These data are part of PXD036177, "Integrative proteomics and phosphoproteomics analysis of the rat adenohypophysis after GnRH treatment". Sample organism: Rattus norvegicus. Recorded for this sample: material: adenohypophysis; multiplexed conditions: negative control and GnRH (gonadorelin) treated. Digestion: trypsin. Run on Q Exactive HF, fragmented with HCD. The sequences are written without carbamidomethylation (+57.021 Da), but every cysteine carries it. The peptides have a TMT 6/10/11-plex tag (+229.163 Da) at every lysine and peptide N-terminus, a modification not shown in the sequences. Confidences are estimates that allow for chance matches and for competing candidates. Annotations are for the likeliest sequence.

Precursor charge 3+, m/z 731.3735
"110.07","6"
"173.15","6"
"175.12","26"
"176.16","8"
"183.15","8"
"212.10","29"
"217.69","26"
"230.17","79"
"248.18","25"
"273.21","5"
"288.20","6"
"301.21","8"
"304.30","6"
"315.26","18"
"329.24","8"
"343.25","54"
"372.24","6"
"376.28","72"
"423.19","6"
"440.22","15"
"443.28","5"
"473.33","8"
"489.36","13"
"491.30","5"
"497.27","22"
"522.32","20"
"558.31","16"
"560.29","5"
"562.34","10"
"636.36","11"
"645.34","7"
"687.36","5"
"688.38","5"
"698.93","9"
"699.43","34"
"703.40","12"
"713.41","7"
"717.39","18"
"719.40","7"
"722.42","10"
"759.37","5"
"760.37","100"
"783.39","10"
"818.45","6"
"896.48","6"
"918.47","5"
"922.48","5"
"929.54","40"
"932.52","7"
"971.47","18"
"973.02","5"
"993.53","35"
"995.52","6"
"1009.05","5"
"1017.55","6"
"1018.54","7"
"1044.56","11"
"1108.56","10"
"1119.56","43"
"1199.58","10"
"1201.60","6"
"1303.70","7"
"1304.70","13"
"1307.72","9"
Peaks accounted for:
y1 +R 175.12
y2 +I 288.20
y4 +PH 522.32
y5 +N 636.36
y6 +M[+15.9949] 783.39
y7 +L 896.48
y8 +P 993.53
y8++ 497.27
y9 +D 1108.56
b1 +A 301.21
b2 +A 372.24
b3 +A 443.28
b4 +D 558.31
b5 +S 645.34
b6 +D 760.37
b8 +PN 971.47
b10 +LD 1199.58
y6-CH4SO 719.40
y8-CH4SO 929.54
y9-CH4SO 1044.56
a1 273.21
int. DPNL 440.22
imm H 110.07
whole tag 230.17
Interpretation: AAADSDPNLDPLM[+15.9949]NPHIR
ID confidence: 99%
Elemental formula: C90[13C]4H151N26[15N]O31S
Error: +4.2 ppm
Bond coverage: 15 of 17
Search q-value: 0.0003
From protein: Zinc finger protein-like 1 (Zfpl1, A6HZD4)
Location: 289-306
Order taken from the database: P7-N8, P15-H16